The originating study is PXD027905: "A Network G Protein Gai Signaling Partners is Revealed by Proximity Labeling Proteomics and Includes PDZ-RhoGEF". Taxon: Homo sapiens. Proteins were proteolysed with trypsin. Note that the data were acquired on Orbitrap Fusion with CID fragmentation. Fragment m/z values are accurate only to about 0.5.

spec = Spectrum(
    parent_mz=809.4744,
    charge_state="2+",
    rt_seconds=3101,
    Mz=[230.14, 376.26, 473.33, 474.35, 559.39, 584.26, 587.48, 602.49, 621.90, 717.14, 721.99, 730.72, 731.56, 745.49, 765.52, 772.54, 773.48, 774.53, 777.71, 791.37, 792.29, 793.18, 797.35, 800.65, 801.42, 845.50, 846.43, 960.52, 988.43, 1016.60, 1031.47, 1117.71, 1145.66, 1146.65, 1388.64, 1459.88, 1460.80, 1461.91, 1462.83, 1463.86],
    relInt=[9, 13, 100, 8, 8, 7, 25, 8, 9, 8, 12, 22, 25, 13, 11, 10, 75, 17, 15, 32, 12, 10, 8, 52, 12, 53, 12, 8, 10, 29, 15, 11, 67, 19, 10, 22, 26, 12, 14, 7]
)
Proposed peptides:
1) [TMT6plex]-K[TMT6plex]ADNEEPK[TMT6plex] - near certain, 99%
PTMs: a TMT 6/10/11-plex tag on the N-terminus, a TMT 6/10/11-plex tag on K1 and a TMT 6/10/11-plex tag on K8
Mass error: +0.0 ppm
Explained intensity: 67%
Bonds covered: 7 of 7
Protein match: Nuclear pore complex protein Nup153 (NUP153, P49790)
Taxon: Homo sapiens
Residues the ladder does not order: none
Marked peaks:
  376.26 y1
  473.33 y2
  474.35 y2+i
  559.39 a1
  584.26 y3-H2O
  587.48 b1
  602.49 y3
  621.90 b7^2
  731.56 y4
  745.49 a3
  773.48 b3
  774.53 b3+i
  800.65 precursor-H2O^2
  845.50 y5
  846.43 y5+i
  960.52 y6
  1016.60 b5
  1031.47 y7
  1145.66 b6
  1146.65 b6+i